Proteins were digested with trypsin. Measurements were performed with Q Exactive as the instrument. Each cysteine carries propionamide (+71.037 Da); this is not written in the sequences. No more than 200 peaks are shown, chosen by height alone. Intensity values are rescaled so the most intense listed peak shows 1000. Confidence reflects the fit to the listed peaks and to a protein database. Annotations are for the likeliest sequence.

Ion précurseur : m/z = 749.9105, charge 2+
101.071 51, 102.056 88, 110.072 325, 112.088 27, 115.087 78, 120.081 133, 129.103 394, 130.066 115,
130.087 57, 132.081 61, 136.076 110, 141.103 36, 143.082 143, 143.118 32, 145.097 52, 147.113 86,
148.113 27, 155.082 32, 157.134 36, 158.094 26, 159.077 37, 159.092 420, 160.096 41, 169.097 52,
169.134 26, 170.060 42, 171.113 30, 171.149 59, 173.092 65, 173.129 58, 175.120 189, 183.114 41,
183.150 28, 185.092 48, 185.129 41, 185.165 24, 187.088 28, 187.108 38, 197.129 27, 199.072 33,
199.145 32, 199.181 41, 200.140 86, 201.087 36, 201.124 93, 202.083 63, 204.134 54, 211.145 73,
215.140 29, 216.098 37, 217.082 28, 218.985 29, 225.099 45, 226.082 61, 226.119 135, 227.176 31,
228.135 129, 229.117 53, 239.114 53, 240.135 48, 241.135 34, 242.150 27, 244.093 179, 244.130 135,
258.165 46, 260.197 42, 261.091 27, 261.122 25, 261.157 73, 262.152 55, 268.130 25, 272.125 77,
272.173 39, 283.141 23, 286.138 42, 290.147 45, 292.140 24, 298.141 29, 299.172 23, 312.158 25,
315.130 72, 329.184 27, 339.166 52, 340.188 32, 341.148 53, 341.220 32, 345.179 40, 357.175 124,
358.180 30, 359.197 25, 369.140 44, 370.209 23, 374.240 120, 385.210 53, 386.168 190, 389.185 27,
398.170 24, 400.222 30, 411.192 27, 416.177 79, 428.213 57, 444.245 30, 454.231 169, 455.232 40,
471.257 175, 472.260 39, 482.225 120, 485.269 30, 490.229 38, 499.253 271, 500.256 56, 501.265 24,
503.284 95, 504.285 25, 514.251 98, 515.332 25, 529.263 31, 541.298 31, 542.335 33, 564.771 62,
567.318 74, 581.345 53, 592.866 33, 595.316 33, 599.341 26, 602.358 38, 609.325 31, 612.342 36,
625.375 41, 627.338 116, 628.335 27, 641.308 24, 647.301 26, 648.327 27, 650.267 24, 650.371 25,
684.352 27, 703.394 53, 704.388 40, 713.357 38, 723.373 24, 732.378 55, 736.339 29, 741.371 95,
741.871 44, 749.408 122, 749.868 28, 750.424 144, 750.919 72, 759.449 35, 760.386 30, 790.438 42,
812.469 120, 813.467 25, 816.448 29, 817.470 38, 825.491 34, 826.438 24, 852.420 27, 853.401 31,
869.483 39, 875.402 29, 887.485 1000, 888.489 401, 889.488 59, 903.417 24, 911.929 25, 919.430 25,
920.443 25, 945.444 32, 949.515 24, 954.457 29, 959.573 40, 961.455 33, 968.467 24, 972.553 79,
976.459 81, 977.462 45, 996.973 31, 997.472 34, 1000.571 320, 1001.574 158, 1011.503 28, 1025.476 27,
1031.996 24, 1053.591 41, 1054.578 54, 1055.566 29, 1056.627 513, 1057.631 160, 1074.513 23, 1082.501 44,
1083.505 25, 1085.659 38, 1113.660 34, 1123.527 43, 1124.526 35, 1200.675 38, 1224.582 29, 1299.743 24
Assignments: 147.113 y1, 204.134 y2, 261.157 y3, 374.240 y4, 503.284 y5, 602.358 y6, 703.394 y7, 790.438 y8, 887.485 y9, 444.245 y9++, 1000.571 y10, 1113.660 y11, 143.082 b2, 272.125 b3, 386.168 b4, 499.253 b5, 612.342 b6, 129.103 y1-H2O, 130.087 y1-NH3, 187.108 y2-NH3, 485.269 y5-H2O, 869.483 y9-H2O, 369.140 b4-NH3, 482.225 b5-NH3, 595.316 b6-NH3, 115.087 a2, 244.130 a3, 471.257 a5, 228.135 internal LGG, 268.130 internal PST-H2O, 286.138 internal PST, 315.130 internal AEN, 341.220 internal NII, 385.210 internal PSTV, 428.213 internal AENI, 514.251 internal PSTVE, 627.338 internal PSTVEL, 102.056 imm. E, 472.260 a5 M+1, 500.256 b5 M+1, 504.285 y5 M+1, 888.489 y9 M+1, 889.488 y9 M+2, 1001.574 y10 M+1
Leading candidate: AAENIIPSTVELGGK [secure]
Elemental formula: C65H111N17O23; Precursor neutral mass: 1497.806 Da; Peptide ends: one end was not made by the enzyme